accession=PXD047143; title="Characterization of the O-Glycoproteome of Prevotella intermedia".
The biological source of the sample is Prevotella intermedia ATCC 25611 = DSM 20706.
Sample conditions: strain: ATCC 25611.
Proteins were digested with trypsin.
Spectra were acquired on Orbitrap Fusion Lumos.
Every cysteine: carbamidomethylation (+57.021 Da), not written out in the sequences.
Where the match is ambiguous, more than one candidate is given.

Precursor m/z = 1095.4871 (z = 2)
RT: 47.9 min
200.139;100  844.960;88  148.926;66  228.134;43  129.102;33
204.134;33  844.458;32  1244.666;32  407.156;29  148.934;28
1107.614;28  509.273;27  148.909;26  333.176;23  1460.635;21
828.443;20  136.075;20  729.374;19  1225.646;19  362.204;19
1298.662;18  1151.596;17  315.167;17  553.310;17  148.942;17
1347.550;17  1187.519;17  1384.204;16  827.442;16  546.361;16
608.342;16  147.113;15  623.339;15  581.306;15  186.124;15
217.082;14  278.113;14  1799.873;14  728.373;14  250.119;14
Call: NITDASQLCDAYDDVFTNK, probability 90%
Molecular formula: C92H140N24O36S | Monoisotopic mass: 2188.9583 Da | Explained intensity: 32% | Neutral mass: 2188.960 Da | Residues whose order the peaks leave open: N1-I2, T3-Q7, D10-D14, T17-N18
Assigned peaks:
129.102	y1-H2O
136.075	immonium Y
147.113	y1
200.139	a2
228.134	b2
362.204	y3
509.273	y4
608.342	y5
1187.519	y10
1347.550	y11
1460.635	y12